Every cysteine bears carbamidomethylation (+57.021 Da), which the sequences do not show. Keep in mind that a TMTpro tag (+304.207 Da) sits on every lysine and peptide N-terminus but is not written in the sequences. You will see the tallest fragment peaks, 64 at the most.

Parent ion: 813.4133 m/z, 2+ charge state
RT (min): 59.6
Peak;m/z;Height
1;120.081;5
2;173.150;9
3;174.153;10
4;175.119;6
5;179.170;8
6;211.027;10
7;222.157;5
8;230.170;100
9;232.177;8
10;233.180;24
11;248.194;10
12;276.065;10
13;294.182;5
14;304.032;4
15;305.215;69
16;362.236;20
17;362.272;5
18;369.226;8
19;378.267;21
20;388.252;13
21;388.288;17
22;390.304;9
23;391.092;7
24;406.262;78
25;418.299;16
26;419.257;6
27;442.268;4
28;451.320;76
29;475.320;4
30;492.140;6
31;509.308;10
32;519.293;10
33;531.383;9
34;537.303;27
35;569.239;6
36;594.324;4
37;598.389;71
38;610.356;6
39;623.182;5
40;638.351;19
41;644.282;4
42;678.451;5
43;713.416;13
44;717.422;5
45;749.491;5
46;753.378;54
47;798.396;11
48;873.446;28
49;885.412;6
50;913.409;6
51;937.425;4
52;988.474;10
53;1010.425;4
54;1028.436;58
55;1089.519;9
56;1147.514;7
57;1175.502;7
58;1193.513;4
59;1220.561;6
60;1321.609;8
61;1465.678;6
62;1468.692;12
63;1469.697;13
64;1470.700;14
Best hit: TMTDCDFK 99%
Modified residues: only the fixed ones
Formula: C57[13C]14H114N12[15N]4O22S2
Bond coverage: 7 of 7
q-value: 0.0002
Organism: Rattus norvegicus
Order not fixed by the main ion series: none
Peak identities: b_1 = 406.26, y_1 = 451.32, y_2 = 598.39, whole tag = 305.22, b_6 = 1028.44, b_4 = 753.38, y_4 = 873.45, b_2 = 537.30, a_1 = 378.27, b_3 = 638.35, y_3 = 713.42, a_2 = 509.31, y_5 = 988.47, b_2-H2O = 519.29, internal DC = 276.07, y_6 = 1089.52, b_7 = 1175.50, a_7 = 1147.51, internal DCD = 391.09, internal TDCD = 492.14, y_7 = 1220.56, a_3 = 610.36, b_5 = 913.41, a_5 = 885.41, immonium F = 120.08, b_6-H2O = 1010.43

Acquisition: Sample from Rattus norvegicus. Sample details: strain: Wistar (RjHan:WI), male; material: liver; fraction: 1. Peptides were produced with trypsin as the protease. Recorded with HCD fragmentation (instrument: Q Exactive HF).